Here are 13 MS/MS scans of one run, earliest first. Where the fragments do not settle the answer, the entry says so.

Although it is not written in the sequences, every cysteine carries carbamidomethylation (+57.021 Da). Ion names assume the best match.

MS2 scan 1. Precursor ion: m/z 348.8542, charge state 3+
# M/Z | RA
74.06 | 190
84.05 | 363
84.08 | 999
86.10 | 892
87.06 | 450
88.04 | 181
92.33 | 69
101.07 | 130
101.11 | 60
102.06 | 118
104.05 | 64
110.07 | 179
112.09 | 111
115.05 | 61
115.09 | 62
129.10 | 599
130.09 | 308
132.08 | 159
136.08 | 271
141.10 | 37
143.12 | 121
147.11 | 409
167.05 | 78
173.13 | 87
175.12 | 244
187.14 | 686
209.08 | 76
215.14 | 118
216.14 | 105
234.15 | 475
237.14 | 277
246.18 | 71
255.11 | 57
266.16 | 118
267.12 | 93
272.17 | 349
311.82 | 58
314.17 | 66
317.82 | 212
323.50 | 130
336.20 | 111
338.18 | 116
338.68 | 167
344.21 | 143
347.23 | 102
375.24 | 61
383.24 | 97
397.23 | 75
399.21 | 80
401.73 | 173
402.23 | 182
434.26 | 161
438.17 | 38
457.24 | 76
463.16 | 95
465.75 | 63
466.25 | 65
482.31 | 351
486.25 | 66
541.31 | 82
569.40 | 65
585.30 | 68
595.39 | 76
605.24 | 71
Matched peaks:
74.06  y1²⁺
84.05  immonium Q-NH3
84.08  immonium K-NH3
86.10  immonium L/I
87.06  a1
88.04  immonium D
101.07  immonium Q
101.11  immonium K
112.09  immonium R-NH3
129.10  y1-H2O
130.09  y1-NH3
147.11  y1
216.14  y2-H2O
234.15  y2
266.16  y5²⁺
344.21  y6²⁺
347.23  y3
401.73  y7²⁺
434.26  y4
457.24  y8-NH3²⁺
465.75  y8²⁺
466.25  y8²⁺ M+1
Sequence: NQDRPSLSK
Est. probability: 99%
Alternatives: none
Theoretical neutral mass: 1043.5360 Da
Precursor mass error: +4.6 ppm
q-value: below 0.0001

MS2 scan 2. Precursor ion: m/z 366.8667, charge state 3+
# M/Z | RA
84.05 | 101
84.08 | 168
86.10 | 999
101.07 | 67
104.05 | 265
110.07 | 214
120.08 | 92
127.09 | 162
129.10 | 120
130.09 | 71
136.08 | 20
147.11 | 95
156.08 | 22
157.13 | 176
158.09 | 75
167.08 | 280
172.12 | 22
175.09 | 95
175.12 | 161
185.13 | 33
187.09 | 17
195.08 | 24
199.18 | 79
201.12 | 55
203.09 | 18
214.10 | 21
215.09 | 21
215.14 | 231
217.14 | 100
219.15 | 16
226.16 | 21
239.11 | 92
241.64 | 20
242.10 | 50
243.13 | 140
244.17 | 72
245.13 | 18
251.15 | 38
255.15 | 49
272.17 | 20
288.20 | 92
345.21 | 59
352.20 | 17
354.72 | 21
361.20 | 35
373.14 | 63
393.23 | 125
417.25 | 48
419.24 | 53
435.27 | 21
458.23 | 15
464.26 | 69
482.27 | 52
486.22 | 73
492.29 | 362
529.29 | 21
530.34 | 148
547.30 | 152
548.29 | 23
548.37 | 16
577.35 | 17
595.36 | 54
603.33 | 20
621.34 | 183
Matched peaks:
84.05  immonium Q-NH3
84.08  immonium K-NH3
86.10  immonium L/I
101.07  a1
104.05  immonium M
110.07  immonium H
129.10  y1-H2O
130.09  y1-NH3
147.11  y1
226.16  y2-H2O
241.64  y4²⁺
242.10  b2-H2O
244.17  y2
345.21  y3
352.20  int(IHT)
354.72  y6²⁺
373.14  b3-H2O
464.26  y4-H2O
482.27  y4
486.22  b4-H2O
577.35  y5-H2O
595.36  y5
Sequence: QMMLIHTPK
Est. probability: 99%
Alternatives: none
Theoretical neutral mass: 1097.5726 Da
Precursor mass error: +5.2 ppm
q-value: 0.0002

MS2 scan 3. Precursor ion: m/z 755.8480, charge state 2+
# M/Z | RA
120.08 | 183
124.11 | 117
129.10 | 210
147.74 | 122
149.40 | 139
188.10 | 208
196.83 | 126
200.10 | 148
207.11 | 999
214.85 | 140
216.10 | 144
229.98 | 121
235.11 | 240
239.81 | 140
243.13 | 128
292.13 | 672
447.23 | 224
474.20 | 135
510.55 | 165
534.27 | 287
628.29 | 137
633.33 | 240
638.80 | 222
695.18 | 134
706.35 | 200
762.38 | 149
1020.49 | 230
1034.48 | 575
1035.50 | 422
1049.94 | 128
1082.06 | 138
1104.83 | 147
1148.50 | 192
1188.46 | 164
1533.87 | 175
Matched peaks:
120.08  immonium F
129.10  y1-H2O
207.11  a2
235.11  b2
292.13  b3
447.23  y3
474.20  b5-H2O
534.27  y4
633.33  y5
638.80  y11²⁺
762.38  y6
Sequence: SFGAEEQEVSHYK
Est. probability: 99%
Alternatives: none
Theoretical neutral mass: 1509.6736 Da
Precursor mass error: +5.2 ppm
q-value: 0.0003

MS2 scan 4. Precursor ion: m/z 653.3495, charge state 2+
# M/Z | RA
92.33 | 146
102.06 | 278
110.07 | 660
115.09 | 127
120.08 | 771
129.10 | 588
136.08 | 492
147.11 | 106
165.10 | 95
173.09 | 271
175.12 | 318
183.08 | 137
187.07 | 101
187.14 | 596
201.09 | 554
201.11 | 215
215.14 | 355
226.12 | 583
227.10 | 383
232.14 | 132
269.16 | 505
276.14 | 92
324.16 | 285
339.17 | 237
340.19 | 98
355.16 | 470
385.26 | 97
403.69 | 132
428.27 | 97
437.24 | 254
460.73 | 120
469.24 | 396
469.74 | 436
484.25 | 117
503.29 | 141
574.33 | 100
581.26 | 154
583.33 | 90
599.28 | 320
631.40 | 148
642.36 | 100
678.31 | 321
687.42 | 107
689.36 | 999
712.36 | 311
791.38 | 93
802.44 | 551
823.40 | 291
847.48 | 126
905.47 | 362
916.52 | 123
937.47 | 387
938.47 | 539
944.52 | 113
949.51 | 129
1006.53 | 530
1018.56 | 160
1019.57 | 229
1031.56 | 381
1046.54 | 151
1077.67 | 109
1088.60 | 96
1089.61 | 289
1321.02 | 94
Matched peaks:
102.06  a1
120.08  immonium F
173.09  a2
175.12  y1
183.08  b2-H2O
201.09  b2
339.17  b4-H2O
503.29  y4
689.36  y6
802.44  y7
949.51  y8
1006.53  y9
Sequence: EAVGFLGESLQR
Est. probability: 99%
Alternatives: none
Theoretical neutral mass: 1304.6725 Da
Precursor mass error: +9.2 ppm
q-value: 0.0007
Looks chimeric with: KVPEQPPELPQLDSQHL [z=3] - y2 269.16, y4 484.25, y5 599.28, y6 712.36, b8 905.47, y8 937.47, b9 1018.56

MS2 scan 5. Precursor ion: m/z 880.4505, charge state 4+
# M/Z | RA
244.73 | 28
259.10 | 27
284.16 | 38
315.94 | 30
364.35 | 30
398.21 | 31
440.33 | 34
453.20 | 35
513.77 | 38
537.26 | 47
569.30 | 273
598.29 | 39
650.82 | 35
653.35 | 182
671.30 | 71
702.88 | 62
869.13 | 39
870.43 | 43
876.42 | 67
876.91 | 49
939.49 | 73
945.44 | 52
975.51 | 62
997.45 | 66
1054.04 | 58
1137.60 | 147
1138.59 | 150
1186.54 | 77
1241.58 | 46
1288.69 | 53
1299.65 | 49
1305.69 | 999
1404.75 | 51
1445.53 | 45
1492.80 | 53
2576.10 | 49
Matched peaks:
284.16  int(SVP)
398.21  int(PASAA)
569.30  y10²⁺
653.35  y12²⁺
671.30  b8
702.88  y13²⁺
870.43  y7
939.49  y18²⁺
1054.04  y21²⁺
1137.60  y10
1138.59  y10 M+1
1186.54  b14
1305.69  y12
1404.75  y13
Sequence: GDTPASAASTGAAQIISAAGDTLSVPAPAVQHEDTIK
Est. probability: 60%
Alternatives: anything else, 40%

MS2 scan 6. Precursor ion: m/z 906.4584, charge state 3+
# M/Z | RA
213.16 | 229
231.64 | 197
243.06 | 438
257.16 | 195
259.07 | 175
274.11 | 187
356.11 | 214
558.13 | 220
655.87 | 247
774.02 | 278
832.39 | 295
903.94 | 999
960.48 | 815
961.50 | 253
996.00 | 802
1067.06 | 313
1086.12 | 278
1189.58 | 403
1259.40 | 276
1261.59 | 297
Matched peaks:
213.16  b2
274.11  int(SAD)
903.94  y17²⁺
960.48  y18²⁺
996.00  y19²⁺
1189.58  y10
Sequence: VLQEDAAALGSSSADLLHWTTATTMK
Est. probability: 60%
Alternatives: anything else, 40%

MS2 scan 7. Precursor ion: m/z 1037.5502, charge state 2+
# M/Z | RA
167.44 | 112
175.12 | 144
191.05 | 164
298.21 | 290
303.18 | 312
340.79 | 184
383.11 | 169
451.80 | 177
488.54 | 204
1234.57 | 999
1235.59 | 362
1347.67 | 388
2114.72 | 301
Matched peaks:
175.12  y1
298.21  b3
303.18  y3
1234.57  y13
1347.67  y14
Sequence: ALLLTNTLGCGVLMAAGDGAR
Est. probability: 90%
Alternatives: none
Theoretical neutral mass: 2073.0711 Da
Precursor mass error: +7.1 ppm
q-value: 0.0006

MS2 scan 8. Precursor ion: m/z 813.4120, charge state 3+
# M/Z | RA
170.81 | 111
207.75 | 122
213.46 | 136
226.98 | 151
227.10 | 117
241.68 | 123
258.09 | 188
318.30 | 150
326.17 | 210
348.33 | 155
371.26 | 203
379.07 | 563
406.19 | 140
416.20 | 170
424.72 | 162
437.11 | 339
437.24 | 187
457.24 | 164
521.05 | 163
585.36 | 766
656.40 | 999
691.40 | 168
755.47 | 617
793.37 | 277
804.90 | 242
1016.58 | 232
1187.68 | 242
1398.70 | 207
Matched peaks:
326.17  int(PEV)
585.36  y5
656.40  y6
755.47  y7
804.90  y14²⁺
1016.58  y9
Sequence: AENGLLMTPCYTANFVAPEVLK
Est. probability: 60%
Alternatives: anything else, 40%

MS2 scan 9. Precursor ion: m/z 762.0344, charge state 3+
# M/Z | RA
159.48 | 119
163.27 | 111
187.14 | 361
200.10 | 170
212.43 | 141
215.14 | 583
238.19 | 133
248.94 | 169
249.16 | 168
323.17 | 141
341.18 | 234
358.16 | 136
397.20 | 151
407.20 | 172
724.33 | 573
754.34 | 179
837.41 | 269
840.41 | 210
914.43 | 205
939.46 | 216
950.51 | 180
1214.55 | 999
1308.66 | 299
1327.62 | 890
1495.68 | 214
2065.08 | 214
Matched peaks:
200.10  b2
407.20  y3
754.34  b8-NH3
914.43  y15²⁺
939.46  b17²⁺
1214.55  y9
1327.62  y10
1495.68  y12-H2O
Sequence: QASVAAENSVICSFLHYMEK
Est. probability: 90%
Alternatives: none
Theoretical neutral mass: 2283.0664 Da
Precursor mass error: +6.6 ppm
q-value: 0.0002

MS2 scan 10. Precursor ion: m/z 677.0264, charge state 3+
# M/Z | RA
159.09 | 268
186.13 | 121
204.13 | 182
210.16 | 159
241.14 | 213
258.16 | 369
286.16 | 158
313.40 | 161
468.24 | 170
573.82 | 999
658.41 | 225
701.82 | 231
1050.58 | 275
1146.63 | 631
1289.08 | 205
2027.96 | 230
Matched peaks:
159.09  immonium W
186.13  y2-H2O
204.13  y2
258.16  a2
286.16  b2
573.82  y10²⁺
658.41  y6
1146.63  y10
Sequence: WVLTDGPNPPYMVLLEGK
Est. probability: 60%
Alternatives: anything else, 40%

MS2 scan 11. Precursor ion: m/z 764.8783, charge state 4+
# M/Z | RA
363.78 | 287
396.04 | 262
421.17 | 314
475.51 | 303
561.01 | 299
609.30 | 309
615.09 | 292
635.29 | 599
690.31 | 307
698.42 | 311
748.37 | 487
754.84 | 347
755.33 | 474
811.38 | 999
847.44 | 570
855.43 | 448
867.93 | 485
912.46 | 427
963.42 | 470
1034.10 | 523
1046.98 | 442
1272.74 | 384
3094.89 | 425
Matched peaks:
635.29  y5
690.31  b12²⁺
748.37  y6
754.84  b13²⁺
755.33  b13²⁺ M+1
811.38  b14²⁺
847.44  y7
867.93  b15²⁺
1046.98  b19-H2O²⁺
Sequence: HEEEGIDTLHFAELLMTSGVVLCDNVK
Est. probability: 90%
Alternatives: none
Theoretical neutral mass: 3055.4631 Da
Precursor mass error: +6.9 ppm
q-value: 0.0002

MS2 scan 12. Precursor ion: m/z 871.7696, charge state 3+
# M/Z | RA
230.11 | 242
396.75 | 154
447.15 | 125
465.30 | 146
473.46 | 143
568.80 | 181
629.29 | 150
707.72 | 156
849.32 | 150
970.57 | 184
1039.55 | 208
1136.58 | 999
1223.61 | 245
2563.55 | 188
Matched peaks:
230.11  b2
568.80  y10²⁺
849.32  b8-NH3
1039.55  y9
1136.58  y10
1223.61  y11
Sequence: TQMGMTESLLNALSPSDSLEIFTK
Est. probability: 60%
Alternatives: anything else, 40%

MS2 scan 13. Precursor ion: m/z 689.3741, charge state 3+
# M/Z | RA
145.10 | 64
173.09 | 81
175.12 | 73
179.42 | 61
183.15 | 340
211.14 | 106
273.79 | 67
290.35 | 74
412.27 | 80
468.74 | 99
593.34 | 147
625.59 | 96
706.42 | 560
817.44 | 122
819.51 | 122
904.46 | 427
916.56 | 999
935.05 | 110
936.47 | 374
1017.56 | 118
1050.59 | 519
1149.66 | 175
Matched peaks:
145.10  a2
173.09  b2
468.74  b8²⁺
817.44  y7
904.46  y8
936.47  b8
1017.56  y9
Sequence: TAWQHLQALISEAEEVLK
Est. probability: 90%
Alternatives: none
Theoretical neutral mass: 2065.0844 Da
Precursor mass error: +7.8 ppm
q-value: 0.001
Looks chimeric with: IDLRPVLGEGVPILASFLR [z=3] - y1 175.12, y5 593.34, y6 706.42, y7 819.51, b11 1149.66

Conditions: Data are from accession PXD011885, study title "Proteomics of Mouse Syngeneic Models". The specimen is from Mus musculus. Sample details: strain: EL4; tumor type: T cell lymphoma; extract: membrane-enriched fraction. Protease: trypsin. MS instrument: Q Exactive | fragmentation: HCD.